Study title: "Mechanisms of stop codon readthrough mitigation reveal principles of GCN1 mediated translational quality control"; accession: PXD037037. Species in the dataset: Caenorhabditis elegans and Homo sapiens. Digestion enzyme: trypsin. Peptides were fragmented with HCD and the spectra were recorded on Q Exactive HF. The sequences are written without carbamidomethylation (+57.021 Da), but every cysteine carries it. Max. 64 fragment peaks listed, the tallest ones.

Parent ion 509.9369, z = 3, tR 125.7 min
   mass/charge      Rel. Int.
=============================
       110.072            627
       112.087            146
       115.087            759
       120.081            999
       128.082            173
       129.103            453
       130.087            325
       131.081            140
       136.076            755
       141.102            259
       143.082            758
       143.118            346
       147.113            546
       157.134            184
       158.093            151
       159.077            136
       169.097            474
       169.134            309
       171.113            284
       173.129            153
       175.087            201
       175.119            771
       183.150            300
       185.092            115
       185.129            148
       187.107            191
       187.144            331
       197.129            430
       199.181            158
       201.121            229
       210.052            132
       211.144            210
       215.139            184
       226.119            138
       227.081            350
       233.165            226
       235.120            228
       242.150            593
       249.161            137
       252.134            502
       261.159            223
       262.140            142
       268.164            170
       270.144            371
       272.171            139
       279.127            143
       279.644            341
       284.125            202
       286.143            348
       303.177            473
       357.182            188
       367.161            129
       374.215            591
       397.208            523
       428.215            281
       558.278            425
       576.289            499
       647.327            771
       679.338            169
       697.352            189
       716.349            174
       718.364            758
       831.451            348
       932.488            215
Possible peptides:
* AAVADPATLAAW(ox)AQR 90%
Modified residues: oxidation on W12
Chemical formula: C67H106N20O21
Calculated monoisotopic mass: 1526.7841 Da
Precursor mass error: +3.1 ppm
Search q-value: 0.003
Protein: Myosin-11 (nmy-1, Q20641)
Taxon: Caenorhabditis elegans
Precursor neutral mass: 1526.789 Da
Matched peaks: 112.09 is immonium R-NH3; 115.09 is a2; 143.08 is b2; 158.09 is y1-NH3; 175.12 is y1; 242.15 is b3; 252.13 is PAT-H2O internal; 270.14 is PAT internal; 284.13 is ADP internal; 286.14 is VAD internal; 303.18 is y2; 374.22 is y3; 428.22 is b5; 558.28 is y4-H2O; 576.29 is y4; 647.33 is y5; 679.34 is b8-H2O; 697.35 is b8; 718.36 is y6; 831.45 is y7; 932.49 is y8